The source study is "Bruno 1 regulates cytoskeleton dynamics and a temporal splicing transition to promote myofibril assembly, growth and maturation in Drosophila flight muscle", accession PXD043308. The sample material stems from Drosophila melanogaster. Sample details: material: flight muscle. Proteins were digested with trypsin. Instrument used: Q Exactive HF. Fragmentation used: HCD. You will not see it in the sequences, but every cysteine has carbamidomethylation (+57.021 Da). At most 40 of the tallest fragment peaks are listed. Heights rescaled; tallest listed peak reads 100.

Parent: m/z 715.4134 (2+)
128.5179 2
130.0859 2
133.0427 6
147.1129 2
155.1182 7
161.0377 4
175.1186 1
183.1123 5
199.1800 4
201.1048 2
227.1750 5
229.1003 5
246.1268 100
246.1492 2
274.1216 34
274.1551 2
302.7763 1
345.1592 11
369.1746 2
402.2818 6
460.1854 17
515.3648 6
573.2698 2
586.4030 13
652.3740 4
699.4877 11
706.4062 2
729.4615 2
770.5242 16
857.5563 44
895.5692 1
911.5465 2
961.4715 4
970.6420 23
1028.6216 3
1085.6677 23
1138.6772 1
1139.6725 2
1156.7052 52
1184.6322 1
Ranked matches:
  CIADLSALALRVK, almost certain
PTMs: only the fixed ones
Calculated monoisotopic mass: 1428.8123 Da
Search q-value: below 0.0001
Taxon: Drosophila melanogaster
Observed mass: 1428.812 Da
Stretches of unproven order: C1-I2, R11-V12
Interpreted peaks: y_1-17 at 130.0859, a_1 at 133.0427, y_1 at 147.1129, a_2 at 246.1268, b_2 at 274.1216, b_3 at 345.1592, y_3 at 402.2818, b_4 at 460.1854, y_4 at 515.3648, b_5 at 573.2698, y_5 at 586.4030, y_6 at 699.4877, p-18^2 at 706.4062, y_7 at 770.5242, y_8 at 857.5563, y_9 at 970.6420, y_10 at 1085.6677, y_11-17 at 1139.6725, y_11 at 1156.7052